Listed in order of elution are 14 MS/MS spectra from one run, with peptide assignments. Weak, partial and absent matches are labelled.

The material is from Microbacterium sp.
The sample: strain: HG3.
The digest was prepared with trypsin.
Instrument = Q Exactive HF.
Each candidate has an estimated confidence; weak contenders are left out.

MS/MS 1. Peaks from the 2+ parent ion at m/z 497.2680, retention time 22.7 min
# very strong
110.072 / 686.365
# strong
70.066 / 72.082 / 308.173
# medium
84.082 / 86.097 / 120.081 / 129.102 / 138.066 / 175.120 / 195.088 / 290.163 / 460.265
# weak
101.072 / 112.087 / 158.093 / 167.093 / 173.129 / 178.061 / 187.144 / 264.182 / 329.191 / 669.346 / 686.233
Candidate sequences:
* IGHPEVWR (90%)
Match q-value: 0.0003 | Precursor neutral mass: 992.521 Da
Peak assignments: y(1) 175.120, y(3) 460.265, y(5) 686.365, b(3) 308.173, y(1)-NH3 158.093, y(5)-NH3 669.346, b(3)-H2O 290.163, int. GH-CO 167.093, int. GH 195.088, immonium P 70.066, immonium V 72.082, immonium L/I 86.097, immonium H 110.072, immonium R-NH3 112.087

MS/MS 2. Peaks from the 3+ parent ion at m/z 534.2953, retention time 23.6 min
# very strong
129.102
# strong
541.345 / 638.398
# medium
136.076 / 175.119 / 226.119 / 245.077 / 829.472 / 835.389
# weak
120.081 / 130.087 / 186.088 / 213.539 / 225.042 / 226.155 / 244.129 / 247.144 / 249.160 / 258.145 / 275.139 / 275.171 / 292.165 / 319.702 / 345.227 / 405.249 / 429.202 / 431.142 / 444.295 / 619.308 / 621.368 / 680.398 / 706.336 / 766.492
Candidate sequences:
* KYIDEADKPPVAVR (99%)
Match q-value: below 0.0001 | Precursor neutral mass: 1599.864 Da
Peak assignments: y(1) 175.119, y(3) 345.227, y(4) 444.295, y(5) 541.345, y(6) 638.398, y(6)^2 319.702, y(7) 766.492, b(2) 292.165, b(3) 405.249, b(7) 835.389, y(6)-NH3 621.368, b(2)-NH3 275.139, int. KP 226.155, int. DK 244.129, int. DE 245.077, int. DEAD 431.142, immonium Y 136.076

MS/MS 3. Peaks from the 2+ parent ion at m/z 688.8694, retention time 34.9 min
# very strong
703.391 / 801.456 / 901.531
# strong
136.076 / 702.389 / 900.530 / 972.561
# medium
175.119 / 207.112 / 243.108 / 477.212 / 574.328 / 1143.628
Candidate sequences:
* YAGNAVVGAAGTVAR (90%)
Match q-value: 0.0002 | Precursor neutral mass: 1375.724 Da
Peak assignments: y(1) 175.119, y(6) 574.328, y(8) 702.389, y(9) 801.456, y(10) 900.530, b(5) 477.212, a(2) 207.112, int. AGN 243.108, immonium Y 136.076

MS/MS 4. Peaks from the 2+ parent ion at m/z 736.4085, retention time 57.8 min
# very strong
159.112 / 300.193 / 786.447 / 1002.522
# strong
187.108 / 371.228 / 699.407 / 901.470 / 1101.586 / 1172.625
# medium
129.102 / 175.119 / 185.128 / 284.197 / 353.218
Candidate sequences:
* SVLAVTDSPQVLSR (99%)
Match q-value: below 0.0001 | Precursor neutral mass: 1470.802 Da
Peak assignments: y(1) 175.119, y(6) 699.407, y(7) 786.447, y(8) 901.470, y(9) 1002.522, y(10) 1101.586, y(11) 1172.625, b(2) 187.108, b(3) 300.193, b(4) 371.228, b(4)-H2O 353.218, a(2) 159.112, int. LA 185.128, int. VLA 284.197

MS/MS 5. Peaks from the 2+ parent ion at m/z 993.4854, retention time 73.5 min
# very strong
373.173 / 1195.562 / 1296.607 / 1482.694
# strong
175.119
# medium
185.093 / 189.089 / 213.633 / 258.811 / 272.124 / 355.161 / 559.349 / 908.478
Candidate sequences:
* STTTISVTGDDAYDITLGR (90%)
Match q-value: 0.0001 | Precursor neutral mass: 1984.956 Da
Peak assignments: y(1) 175.119, y(5) 559.349, y(8) 908.478, y(11) 1195.562, y(12) 1296.607, y(14) 1482.694, b(2) 189.089, b(3)-H2O 272.124, b(4)-H2O 373.173

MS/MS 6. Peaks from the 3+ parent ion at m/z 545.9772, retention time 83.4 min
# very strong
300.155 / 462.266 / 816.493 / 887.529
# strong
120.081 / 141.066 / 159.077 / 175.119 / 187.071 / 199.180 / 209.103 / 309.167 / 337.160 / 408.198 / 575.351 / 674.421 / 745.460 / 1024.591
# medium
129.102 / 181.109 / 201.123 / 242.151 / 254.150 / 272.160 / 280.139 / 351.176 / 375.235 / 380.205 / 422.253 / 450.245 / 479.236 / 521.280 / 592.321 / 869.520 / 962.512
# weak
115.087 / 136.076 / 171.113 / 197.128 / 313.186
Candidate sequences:
* ADILGAAHAAAVLSSLR (99%)
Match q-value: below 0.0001 | Precursor neutral mass: 1634.910 Da
Peak assignments: y(1) 175.119, y(3) 375.235, y(4) 462.266, y(5) 575.351, y(6) 674.421, y(7) 745.460, y(8) 816.493, y(9) 887.529, y(10) 1024.591, b(2) 187.071, b(3) 300.155, b(11) 962.512, y(9)-H2O 869.520, a(2) 159.077, a(3) 272.160, int. LG 171.113, int. AH-CO 181.109, int. LS 201.123, int. AH 209.103, int. LGA 242.151, int. AAH 280.139, int. LGAA 313.186, int. GAAH 337.160, int. AAHA 351.176

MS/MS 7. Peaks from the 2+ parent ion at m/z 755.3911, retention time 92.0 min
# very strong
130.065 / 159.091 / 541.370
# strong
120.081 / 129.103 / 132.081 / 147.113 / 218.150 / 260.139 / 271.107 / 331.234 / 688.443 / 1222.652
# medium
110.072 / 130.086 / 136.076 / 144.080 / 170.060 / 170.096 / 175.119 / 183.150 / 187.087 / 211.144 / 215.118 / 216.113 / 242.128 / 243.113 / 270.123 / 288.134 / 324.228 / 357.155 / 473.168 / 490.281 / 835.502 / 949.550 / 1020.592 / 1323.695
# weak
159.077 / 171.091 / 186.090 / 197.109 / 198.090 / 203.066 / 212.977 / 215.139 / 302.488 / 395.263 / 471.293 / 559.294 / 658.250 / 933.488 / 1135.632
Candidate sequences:
* WTSDANFFPIIAK (99%)
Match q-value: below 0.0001 | Precursor neutral mass: 1508.768 Da
Peak assignments: y(1) 147.113, y(2) 218.150, y(3) 331.234, y(5) 541.370, y(6) 688.443, y(7) 835.502, y(8) 949.550, y(9) 1020.592, y(11) 1222.652, y(12) 1323.695, b(2) 288.134, y(1)-H2O 129.103, y(1)-NH3 130.086, b(2)-H2O 270.123, b(3)-H2O 357.155, b(6)-NH3 658.250, a(2) 260.139, int. PI-CO 183.150, int. SD 203.066, int. PI 211.144, int. PII 324.228, int. PIIA 395.263, int. FPII 471.293, immonium F 120.081, immonium W 159.091

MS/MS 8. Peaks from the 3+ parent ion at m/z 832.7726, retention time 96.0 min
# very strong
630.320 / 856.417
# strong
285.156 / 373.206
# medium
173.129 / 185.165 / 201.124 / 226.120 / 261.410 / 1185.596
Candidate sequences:
* FDITGPVVVGQVVSLEPEPQSNGK (60%)
Precursor neutral mass: 2495.296 Da
Peak assignments: y(6) 630.320, y(8) 856.417, y(11) 1185.596, int. SL-CO 173.129, int. SL 201.124, int. PQ 226.120, int. VGQ 285.156

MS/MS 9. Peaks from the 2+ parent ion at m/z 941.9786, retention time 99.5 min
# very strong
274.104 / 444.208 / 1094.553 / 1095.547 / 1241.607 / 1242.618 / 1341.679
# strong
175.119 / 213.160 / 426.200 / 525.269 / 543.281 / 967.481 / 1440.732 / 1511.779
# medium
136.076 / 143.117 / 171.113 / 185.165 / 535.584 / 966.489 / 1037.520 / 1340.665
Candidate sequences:
* SADVAVVFGAGLNQFTMR (90%)
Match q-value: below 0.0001 | Precursor neutral mass: 1881.943 Da
Peak assignments: y(1) 175.119, y(8) 966.489, y(9) 1037.520, y(10) 1094.553, y(11) 1241.607, y(12) 1340.665, b(3) 274.104, b(5) 444.208, b(6) 543.281, b(5)-H2O 426.200, b(6)-H2O 525.269, int. VA-CO 143.117, int. VA 171.113, y(10) isotope 1095.547, y(11) isotope 1242.618

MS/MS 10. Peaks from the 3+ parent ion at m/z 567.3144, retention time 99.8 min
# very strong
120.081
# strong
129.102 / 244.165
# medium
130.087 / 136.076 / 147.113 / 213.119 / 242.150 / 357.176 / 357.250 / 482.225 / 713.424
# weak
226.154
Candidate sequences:
* QLQEVLFEDLQLPK (85%)
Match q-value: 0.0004 | Precursor neutral mass: 1698.921 Da
Peak assignments: y(1) 147.113, y(2) 244.165, y(3) 357.250, y(6) 713.424, b(2) 242.150, y(1)-H2O 129.102, y(1)-NH3 130.087, y(2)-H2O 226.154, b(4)-NH3 482.225, int. QEV 357.176, immonium F 120.081

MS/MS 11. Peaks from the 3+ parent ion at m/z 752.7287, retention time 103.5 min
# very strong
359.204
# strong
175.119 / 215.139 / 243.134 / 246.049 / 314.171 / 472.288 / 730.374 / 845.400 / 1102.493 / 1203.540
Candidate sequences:
* LEALVVDSILTGEADEELPSR (90%)
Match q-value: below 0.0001 | Precursor neutral mass: 2255.164 Da
Peak assignments: y(1) 175.119, y(3) 359.204, y(4) 472.288, y(6) 730.374, y(7) 845.400, y(10) 1102.493, y(11) 1203.540, b(2) 243.134, b(3) 314.171, a(2) 215.139

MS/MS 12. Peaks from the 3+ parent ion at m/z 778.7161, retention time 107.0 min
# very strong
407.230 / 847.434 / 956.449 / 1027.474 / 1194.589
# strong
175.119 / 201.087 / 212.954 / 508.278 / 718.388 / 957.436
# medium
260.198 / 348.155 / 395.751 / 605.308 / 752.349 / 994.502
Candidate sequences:
* RYDGIIEFAELAGFEDTPYK (99%)
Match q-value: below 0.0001 | Precursor neutral mass: 2333.126 Da
Peak assignments: y(3) 407.230, y(4) 508.278, y(6) 752.349, y(9) 1027.474, b(5) 605.308, b(6) 718.388, b(7) 847.434, b(8) 994.502, b(10) 1194.589, int. AE 201.087, int. EFA 348.155

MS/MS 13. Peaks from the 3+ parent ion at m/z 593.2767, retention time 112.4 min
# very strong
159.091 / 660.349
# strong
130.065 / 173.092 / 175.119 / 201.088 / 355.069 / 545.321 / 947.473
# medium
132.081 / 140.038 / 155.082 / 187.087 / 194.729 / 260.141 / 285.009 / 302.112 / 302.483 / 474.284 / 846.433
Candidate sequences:
* AEEWDSITWDAWLR (99%)
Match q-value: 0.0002 | Precursor neutral mass: 1776.808 Da
Peak assignments: y(1) 175.119, y(3) 474.284, y(4) 545.321, y(5) 660.349, y(6) 846.433, y(7) 947.473, b(2) 201.088, a(2) 173.092, int. WD 302.112, immonium W 159.091

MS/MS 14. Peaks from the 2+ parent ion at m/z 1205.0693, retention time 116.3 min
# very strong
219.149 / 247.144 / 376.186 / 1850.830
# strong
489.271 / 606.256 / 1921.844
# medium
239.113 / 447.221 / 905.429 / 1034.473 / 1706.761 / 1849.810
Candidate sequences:
* FVELAGSSGEVEGLEWLHTFSD (90%)
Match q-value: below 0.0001 | Precursor neutral mass: 2408.124 Da
Peak assignments: y(5) 606.256, y(7) 905.429, y(8) 1034.473, y(17) 1849.810, b(2) 247.144, b(3) 376.186, b(4) 489.271, a(2) 219.149, int. HT 239.113